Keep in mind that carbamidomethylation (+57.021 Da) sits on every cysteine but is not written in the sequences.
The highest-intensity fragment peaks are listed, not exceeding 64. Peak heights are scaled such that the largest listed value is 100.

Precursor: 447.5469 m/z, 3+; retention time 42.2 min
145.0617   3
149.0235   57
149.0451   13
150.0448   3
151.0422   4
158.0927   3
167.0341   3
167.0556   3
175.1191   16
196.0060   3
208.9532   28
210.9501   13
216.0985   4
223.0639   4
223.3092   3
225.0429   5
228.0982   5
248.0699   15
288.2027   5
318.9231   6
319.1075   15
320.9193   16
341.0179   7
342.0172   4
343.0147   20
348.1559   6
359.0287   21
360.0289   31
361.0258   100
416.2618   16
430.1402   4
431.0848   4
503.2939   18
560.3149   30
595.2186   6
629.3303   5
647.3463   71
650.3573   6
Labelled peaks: 175.1191: y1+ +R | 288.2027: y2+ +L | 416.2618: y3+ +Q | 503.2939: y4+ +S | 560.3149: y5+ +G | 647.3463: y6+ +S | 248.0699: b2+ +SC | 319.1075: b3+ +A | 595.2186: b5+ +EF | 158.0927: y1-NH3+ | 629.3303: y6-H2O+ | 430.1402: b4-H2O+ | 348.1559: int(AEF)
Candidate: SCAEFVSGSQLR (99%)
PTMs: only the fixed ones; Molecular formula: C55H89N17O20S; Calculated mass: 1339.6190 Da; Precursor error: -0.1 ppm; Backbone bonds with an ion: 9 of 11; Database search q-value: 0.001; Organism: Mus musculus; Observed mass: 1339.619 Da; Order taken from the database: S1-C2, E4-F5

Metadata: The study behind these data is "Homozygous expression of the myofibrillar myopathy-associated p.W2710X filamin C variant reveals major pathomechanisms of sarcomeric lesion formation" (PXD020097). organism=Mus musculus. Laser microdissection of type I and II soleus fiber sarcoplasm; formic acid lysis, reduction/alkylation, tryptic digestion; ~200 ng peptides on UltiMate 3000 nano LC coupled to Q Exactive, label-free DDA; Mascot search, spectral counting. The sample: material: soleus muscle fiber sarcoplasm, laser-microdissected; extract: tryptic digest. Digestion enzyme: trypsin. Data were collected on Q Exactive.